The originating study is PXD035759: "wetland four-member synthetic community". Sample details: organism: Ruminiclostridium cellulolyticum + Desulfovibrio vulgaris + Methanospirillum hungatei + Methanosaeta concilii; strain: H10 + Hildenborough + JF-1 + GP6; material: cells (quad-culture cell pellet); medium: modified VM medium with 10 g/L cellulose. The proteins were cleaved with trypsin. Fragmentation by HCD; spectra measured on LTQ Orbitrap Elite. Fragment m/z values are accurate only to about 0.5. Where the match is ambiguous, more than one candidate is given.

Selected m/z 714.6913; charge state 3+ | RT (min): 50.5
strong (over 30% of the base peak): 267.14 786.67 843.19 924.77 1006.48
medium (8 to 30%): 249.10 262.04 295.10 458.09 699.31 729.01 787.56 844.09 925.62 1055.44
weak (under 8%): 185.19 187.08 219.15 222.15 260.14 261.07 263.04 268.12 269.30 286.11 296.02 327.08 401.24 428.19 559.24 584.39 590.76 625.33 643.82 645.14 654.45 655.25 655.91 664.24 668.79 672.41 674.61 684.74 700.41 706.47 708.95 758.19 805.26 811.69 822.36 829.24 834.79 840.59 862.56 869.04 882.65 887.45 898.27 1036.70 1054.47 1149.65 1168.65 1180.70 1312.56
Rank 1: MYYLDFEPDRIPQDVIK
Match probability: 0.99
Modified residues: none | Chemical formula: C99H148N22O29S | Share of listed intensity explained: 59% | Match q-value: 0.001 | Neutral mass: 2141.052 Da
Peak identities: y2 at 260.14, a2 at 267.14, b2 at 295.10, b3 at 458.09, y10++ at 590.76, y6 at 699.31, y6 iso1 at 700.41, y12++ at 729.01, y13++ at 786.67, a6 at 805.26, b13++ at 834.79, y14++ at 843.19, y15++ at 924.77, y16++ at 1006.48, y10 at 1180.70, b10-H2O at 1312.56